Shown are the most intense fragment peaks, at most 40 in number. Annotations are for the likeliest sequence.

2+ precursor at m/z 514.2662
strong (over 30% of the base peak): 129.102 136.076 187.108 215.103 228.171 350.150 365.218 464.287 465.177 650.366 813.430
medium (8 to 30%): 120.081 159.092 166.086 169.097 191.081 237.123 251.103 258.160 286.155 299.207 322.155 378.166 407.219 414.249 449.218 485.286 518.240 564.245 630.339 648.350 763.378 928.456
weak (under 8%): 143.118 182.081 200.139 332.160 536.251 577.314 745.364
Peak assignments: y1 at 166.086 | y2 at 237.123 | y3 at 365.218 | y4 at 464.287 | y5 at 650.366 | y6 at 813.430 | y6++ at 407.219 | y7 at 928.456 | b2 at 215.103 | b3 at 378.166 | b4 at 564.245 | a2 at 187.108 | a4 at 536.251 | int(KA) at 200.139 | int(VK) at 228.171 | int(WV-CO) at 258.160 | int(WV) at 286.155 | int(VKA) at 299.207 | int(YW-CO) at 322.155 | int(YW) at 350.150 | int(WVK) at 414.249 | int(YWV) at 449.218 | int(DYW) at 465.177 | int(WVKA) at 485.286 | int(YWVK) at 577.314 | imm. F at 120.081 | imm. Y at 136.076 | imm. W at 159.092
Ranked matches:
* VDYWVKAF [secure, 99%]
Modified residues: none; Theoretical neutral mass: 1026.5175 Da; Precursor mass error: +0.4 ppm; Intensity explained: 82%; Bonds covered: 7 of 7; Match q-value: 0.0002; Protein: Thioredoxin-interacting protein (TXNIP, Q9H3M7); Neutral mass: 1026.518 Da

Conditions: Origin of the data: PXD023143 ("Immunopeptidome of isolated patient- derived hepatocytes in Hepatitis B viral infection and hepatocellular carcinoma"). The sample was obtained from Homo sapiens. The spectra come from peptides that were not subjected to protease digestion. Which instrument and fragmentation? Orbitrap Fusion Lumos and HCD.